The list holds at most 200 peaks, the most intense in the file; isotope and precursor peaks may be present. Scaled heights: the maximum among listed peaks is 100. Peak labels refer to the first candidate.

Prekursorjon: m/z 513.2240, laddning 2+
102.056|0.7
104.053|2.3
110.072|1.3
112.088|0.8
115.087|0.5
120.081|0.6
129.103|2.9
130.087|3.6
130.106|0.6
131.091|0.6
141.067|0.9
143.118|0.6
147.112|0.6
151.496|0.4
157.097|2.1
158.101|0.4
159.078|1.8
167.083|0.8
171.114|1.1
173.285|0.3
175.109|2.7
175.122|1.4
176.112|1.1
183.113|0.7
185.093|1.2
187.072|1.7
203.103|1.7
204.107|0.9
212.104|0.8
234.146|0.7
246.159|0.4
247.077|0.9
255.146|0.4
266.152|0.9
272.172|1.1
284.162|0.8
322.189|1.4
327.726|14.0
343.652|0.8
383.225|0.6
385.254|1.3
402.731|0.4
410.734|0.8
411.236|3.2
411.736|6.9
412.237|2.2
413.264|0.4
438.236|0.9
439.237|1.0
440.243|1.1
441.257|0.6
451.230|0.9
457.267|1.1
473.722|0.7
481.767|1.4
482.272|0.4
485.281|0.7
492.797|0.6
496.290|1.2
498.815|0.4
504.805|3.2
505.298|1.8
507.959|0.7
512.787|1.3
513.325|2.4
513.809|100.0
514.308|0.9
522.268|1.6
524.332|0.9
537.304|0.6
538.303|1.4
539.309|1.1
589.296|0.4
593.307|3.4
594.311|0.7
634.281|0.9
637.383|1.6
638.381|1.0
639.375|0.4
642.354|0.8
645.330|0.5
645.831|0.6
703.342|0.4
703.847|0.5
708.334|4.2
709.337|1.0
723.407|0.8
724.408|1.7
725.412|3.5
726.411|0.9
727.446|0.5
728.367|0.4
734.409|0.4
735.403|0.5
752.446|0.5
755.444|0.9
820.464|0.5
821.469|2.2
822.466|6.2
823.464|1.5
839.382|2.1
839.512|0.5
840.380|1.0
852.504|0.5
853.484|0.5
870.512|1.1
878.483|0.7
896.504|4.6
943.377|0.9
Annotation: y1 (175.122), y2 (322.189), y3 (451.230), y4 (522.268), y5 (593.307), y6 (708.334), y7 (839.382), b2 (187.072), a2 (159.078), immonium E (102.056), immonium M (104.053), immonium R-17 (112.088), immonium F (120.081), y5 M+1 (594.311), y6 M+1 (709.337), y7 M+1 (840.380)
Best candidate: GEMDAAEFR
ID confidence: confident, 99%
Chemical formula: C42H64N12O16S | Monoisotopic mass: 1024.4284 Da | Mass error: +4.9 ppm | Matched intensity: 10% | Cleavages seen: 7 of 8 | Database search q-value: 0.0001 | Organism: Acididesulfobacillus acetoxydans | Stretches of unproven order: G1-E2

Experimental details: The sample was taken from Acididesulfobacillus acetoxydans. Sample conditions: strain: DSM 29876; material: cells; medium: anoxic basal medium with glycerol and yeast extract; time: mid-exponential phase; treatment: sulfate as electron acceptor (20 mM sulfate). Protease for the digest: trypsin. Spectra from Orbitrap Exploris 480, fragmentation method HCD.